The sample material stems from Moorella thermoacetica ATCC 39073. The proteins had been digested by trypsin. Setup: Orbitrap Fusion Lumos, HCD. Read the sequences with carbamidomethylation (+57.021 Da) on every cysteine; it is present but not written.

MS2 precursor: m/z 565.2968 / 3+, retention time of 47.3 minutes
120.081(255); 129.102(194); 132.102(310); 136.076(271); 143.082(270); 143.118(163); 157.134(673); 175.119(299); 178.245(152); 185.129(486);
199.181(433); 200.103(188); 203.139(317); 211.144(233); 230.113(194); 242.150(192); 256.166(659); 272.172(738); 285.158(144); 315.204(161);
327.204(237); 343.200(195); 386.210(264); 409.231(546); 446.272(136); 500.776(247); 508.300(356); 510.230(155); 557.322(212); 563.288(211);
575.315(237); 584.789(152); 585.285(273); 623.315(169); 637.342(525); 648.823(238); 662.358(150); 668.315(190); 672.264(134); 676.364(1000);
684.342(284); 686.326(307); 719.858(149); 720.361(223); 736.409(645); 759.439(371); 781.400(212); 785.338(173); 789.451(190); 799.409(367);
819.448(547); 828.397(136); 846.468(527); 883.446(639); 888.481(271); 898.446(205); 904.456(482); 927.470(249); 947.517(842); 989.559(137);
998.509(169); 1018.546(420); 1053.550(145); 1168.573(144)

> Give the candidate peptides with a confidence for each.
AALAAGADGIM(+15.99)VEVHPR
Match confidence: confident

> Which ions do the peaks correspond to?
143.082: b2
175.119: y1
200.103: int. AAG
256.166: b3
272.172: y2
327.204: b4
409.231: y3
508.300: y4
584.789: y10++
623.315: b8-H2O
637.342: y5
648.823: y12++
684.342: y13++
719.858: y14++
720.361: y14++ isotope
736.409: y6
819.448: y7-CH4SO
883.446: y7
989.559: y9-CH4SO
1053.550: y9
1168.573: y10

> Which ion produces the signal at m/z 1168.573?
The peak at m/z 1168.573 belongs to y10, i.e. the last 10 residues (DGIMVEVHPR), charge 1+.